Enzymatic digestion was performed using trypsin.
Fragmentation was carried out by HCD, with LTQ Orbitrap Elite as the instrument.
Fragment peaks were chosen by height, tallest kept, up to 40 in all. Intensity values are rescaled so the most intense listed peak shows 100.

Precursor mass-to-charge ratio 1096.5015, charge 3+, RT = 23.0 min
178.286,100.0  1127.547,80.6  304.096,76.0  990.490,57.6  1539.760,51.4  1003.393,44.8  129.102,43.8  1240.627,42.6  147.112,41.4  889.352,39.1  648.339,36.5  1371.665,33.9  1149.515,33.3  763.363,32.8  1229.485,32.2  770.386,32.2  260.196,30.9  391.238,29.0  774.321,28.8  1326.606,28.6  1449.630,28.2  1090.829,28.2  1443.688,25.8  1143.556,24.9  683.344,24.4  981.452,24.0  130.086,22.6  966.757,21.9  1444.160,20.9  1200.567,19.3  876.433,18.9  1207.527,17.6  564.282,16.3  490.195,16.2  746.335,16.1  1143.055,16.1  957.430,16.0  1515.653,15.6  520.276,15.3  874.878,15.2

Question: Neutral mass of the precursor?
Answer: 3286.483 Da; that is (m/z − 1.00728) times 3.

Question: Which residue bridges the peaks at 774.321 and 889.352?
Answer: For a gap of 115.031, the match is aspartate (D), with residue mass 115.027.

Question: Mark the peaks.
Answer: y1+ 147.112, y2+ 260.196, y3+ 391.238, y4+ 520.276, y5+ 648.339, y6+ 763.363, y8+ 990.490, y9+ 1127.547, y9++ 564.282, y10+ 1240.627, y11+ 1371.665, y13+ 1539.760, y13++ 770.386, y19++ 1143.055, b3+ 304.096, b5+ 490.195, b7+ 774.321, b8+ 889.352, b9+ 1003.393, b11+ 1229.485, b15++ 874.878, b20++ 1149.515, y1-H2O+ 129.102, y1-NH3+ 130.086, y6-NH3+ 746.335, p-NH3+++ 1090.829, y19++ M+1 1143.556

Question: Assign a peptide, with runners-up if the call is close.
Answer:
1) DGMVSFHDNPEKYNNPAMLHNIDQEMLK - 0.99

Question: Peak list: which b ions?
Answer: b3, b5, b7, b8, b9, b11, b15 and b20.